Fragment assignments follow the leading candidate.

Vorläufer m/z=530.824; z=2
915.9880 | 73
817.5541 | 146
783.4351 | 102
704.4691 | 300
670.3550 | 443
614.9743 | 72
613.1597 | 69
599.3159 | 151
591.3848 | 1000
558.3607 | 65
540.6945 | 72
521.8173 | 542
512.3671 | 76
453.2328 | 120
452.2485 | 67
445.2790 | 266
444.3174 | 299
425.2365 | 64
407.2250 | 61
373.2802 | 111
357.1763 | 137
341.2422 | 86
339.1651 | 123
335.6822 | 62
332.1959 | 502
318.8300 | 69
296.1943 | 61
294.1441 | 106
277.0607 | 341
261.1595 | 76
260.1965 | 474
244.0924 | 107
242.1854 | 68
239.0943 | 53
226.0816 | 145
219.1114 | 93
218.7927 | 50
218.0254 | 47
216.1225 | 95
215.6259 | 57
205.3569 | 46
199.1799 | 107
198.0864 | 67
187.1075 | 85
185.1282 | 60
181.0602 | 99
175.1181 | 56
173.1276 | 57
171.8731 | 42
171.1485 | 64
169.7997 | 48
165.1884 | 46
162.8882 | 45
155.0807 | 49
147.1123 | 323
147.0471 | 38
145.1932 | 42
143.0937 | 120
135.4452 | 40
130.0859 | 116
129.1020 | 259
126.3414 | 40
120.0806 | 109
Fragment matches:
147.1123: y1
260.1965: y2
373.2802: y3
444.3174: y4
591.3848: y5
296.1943: y5(2+)
704.4691: y6
817.5541: y7
244.0924: b2
357.1763: b3
129.1020: y1-18
130.0859: y1-17
242.1854: y2-18
226.0816: b2-18
339.1651: b3-18
452.2485: b4-18
453.2328: b4-17
599.3159: b5-18
670.3550: b6-18
783.4351: b7-18
521.8173: parent-18(2+)
185.1282: int. AI
219.1114: int. FA
261.1595: int. IF
332.1959: int. IFA
445.2790: int. LIFA
120.0806: immonium F
Best match: QDLIFAILK
Conf.: 0.99
Molecular formula: C51H85N11O13
Share of listed intensity explained: 70%
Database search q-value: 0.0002
Taxon: Candidatus Thiodictyon
Neutral mass: 1059.633 Da

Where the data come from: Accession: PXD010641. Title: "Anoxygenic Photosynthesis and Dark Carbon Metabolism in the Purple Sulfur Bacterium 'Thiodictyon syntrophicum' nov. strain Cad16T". Source organism: Candidatus Thiodictyon syntrophicum str. Cad16. Conditions of this sample: strain: Cad16T; genome: GCA_002813775.1; material: cells from in situ dialysis bag culture; medium: autotrophic Pfennig's medium II; setting: Lake Cadagno chemocline, in situ. The proteins were cleaved with trypsin. Acquired on Q Exactive with HCD.